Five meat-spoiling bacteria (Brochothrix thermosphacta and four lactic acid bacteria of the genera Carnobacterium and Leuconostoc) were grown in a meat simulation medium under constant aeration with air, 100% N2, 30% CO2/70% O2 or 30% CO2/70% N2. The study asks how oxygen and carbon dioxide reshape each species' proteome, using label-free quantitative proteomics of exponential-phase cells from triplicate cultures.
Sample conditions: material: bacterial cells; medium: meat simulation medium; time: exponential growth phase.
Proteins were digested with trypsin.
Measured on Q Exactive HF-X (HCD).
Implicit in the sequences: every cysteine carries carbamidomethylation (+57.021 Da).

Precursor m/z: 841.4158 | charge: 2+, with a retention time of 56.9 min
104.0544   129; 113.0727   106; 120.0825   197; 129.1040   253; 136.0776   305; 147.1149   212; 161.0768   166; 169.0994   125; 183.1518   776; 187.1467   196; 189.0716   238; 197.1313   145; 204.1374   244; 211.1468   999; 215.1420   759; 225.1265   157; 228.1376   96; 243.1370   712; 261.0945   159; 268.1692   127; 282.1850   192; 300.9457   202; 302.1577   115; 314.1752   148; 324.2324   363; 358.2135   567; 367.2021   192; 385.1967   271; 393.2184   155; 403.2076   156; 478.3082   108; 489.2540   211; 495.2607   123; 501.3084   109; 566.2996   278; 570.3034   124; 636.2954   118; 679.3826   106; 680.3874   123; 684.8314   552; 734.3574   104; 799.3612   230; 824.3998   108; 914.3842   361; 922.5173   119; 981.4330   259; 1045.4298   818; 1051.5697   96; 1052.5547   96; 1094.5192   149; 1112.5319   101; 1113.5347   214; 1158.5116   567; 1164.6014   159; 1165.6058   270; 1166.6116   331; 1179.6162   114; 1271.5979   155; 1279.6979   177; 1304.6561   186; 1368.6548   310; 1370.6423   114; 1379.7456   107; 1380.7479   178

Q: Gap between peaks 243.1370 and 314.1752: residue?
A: It works out to 71.0382, which fits alanine (A) (residue mass 71.0371).

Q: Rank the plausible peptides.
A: ELAPLIMDYM[Oxidation]MPNK, probable, 95%

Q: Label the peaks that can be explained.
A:
- immonium M, 104.0544
- y1-H2O, 129.1040
- immonium Y, 136.0776
- y1, 147.1149
- int AP, 169.0994
- int PL-CO, 183.1518
- int PL, 211.1468
- a2, 215.1420
- b2-H2O, 225.1265
- b2, 243.1370
- int LAP, 282.1850
- b3, 314.1752
- int PLI, 324.2324
- y3, 358.2135
- b4-H2O, 393.2184
- y4, 489.2540
- int PLIMD, 570.3034
- y5, 636.2954
- y11 2+, 684.8314
- y6, 799.3612
- y7, 914.3842
- y8-CH4SO, 981.4330
- y8, 1045.4298
- y9-CH4SO, 1094.5192
- y9, 1158.5116
- y10, 1271.5979
- y11-CH4SO, 1304.6561
- y11, 1368.6548
Another precursor seems to contribute: GMLTINEELIAQYGK (2+, m/z 840.45): b2 189.0716, y2 204.1374, b3 302.1577, y3 367.2021, b4 403.2076, y4 495.2607, y5 566.2996, y6 679.3826, y10 1164.6014